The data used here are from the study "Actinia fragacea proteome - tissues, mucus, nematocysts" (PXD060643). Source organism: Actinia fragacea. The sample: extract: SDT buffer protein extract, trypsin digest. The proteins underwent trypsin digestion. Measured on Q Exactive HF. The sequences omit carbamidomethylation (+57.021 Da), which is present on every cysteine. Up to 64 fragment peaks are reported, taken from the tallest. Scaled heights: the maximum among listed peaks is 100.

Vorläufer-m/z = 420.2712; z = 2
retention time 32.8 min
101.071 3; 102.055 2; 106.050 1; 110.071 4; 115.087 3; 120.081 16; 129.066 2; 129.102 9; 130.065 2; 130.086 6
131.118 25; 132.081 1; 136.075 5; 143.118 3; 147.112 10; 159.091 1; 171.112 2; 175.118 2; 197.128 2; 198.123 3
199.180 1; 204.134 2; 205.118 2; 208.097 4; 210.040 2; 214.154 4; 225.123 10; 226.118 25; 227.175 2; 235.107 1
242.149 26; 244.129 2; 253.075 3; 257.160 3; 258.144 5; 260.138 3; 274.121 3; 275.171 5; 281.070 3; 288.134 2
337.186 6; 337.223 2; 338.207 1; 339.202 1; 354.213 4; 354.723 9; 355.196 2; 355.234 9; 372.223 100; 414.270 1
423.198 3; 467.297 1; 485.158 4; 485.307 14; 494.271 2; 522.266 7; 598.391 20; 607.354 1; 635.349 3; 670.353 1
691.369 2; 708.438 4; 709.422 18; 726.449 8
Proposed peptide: LAGIIGPAK, probability 75%; or LAGIIPGAK, probability 20%
The peaks leave doubt about the order of one residue pair.
Precursor neutral mass: 838.528 Da
Annotation, assuming the first:
101.071 internal AG-CO
129.066 internal AG
129.102 y1-H2O
130.086 y1-NH3
143.118 internal GI-CO
147.112 y1
171.112 internal GI
199.180 internal II-CO
214.154 a3
226.118 internal GPA
227.175 internal II
242.149 b3
337.223 b4-H2O
339.202 internal IGPA
354.213 y4-H2O
355.196 y4-NH3
355.234 b4
372.223 y4
485.307 y5
598.391 y6
709.422 y8-NH3
726.449 y8